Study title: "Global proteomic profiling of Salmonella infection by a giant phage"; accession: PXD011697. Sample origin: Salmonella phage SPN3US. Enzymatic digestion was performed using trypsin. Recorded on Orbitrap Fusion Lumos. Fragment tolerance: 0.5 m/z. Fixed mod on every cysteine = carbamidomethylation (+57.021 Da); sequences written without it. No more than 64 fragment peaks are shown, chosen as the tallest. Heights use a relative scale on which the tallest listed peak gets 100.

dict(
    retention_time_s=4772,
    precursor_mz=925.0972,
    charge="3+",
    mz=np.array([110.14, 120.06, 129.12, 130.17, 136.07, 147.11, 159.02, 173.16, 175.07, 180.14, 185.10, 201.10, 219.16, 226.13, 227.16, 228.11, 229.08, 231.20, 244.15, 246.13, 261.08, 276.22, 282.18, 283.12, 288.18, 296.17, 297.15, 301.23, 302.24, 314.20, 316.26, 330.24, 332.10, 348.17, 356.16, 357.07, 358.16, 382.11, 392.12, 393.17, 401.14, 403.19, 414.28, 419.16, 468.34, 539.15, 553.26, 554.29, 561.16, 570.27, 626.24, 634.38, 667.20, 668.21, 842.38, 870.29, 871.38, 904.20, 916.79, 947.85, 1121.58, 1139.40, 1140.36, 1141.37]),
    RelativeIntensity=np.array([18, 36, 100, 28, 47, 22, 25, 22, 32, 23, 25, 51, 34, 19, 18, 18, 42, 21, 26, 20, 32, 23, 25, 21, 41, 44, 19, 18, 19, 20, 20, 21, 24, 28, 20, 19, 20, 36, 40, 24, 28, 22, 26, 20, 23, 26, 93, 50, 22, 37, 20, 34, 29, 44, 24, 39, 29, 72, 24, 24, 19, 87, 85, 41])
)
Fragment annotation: 175.07 y1, 288.18 y2, 553.26 y4, 668.21 y5, 392.12 y6++, 870.29 y7, 1139.40 y10, 634.38 y11++, 1121.58 y18++, 201.10 b2, 314.20 b3, 231.20 b4++, 296.17 b3-H2O, 173.16 a2, 570.27 y14+++ or y10++, 110.14 H immonium, 120.06 F immonium, 136.07 Y immonium, 159.02 W immonium
ID: LSIM[Oxidation]AYWSPMYFKPGDSDDHQLR - 0.70; LSIMAYWSPM[Oxidation]YFKPGDSDDHQLR - 0.30
Measured neutral mass: 2772.270 Da